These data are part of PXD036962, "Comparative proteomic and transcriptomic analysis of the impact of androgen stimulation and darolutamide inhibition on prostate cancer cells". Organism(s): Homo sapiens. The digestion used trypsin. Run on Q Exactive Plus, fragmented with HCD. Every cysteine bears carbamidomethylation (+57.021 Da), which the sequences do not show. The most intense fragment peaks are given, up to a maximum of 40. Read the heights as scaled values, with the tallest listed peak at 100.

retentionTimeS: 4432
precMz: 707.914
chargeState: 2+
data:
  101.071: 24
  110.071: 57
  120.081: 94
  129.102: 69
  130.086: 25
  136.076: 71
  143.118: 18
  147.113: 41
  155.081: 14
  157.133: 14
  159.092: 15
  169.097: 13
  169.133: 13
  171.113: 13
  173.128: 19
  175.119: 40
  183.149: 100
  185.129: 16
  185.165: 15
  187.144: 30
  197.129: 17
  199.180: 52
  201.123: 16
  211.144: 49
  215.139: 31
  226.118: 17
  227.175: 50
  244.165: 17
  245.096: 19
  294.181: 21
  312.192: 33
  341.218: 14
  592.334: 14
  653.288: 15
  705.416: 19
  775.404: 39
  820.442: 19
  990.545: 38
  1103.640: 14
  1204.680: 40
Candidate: PITLGIDLGTTSVK 0.99
Mods: none
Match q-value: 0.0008
Source protein: Sedoheptulokinase (SHPK, Q9UHJ6)
Protein positions: 5-18
Taxon: Homo sapiens
Observed mass: 1413.813 Da
Order not fixed by the main ion series: P1-I2, G5-I6, G9-V13
Identified fragments: 129.10 -> y1-H2O; 130.09 -> y1-NH3; 147.11 -> y1; 183.15 -> a2; 211.14 -> b2; 294.18 -> b3-H2O; 312.19 -> b3; 592.33 -> y6; 705.42 -> y7; 820.44 -> y8; 990.55 -> y10; 1103.64 -> y11; 1204.68 -> y12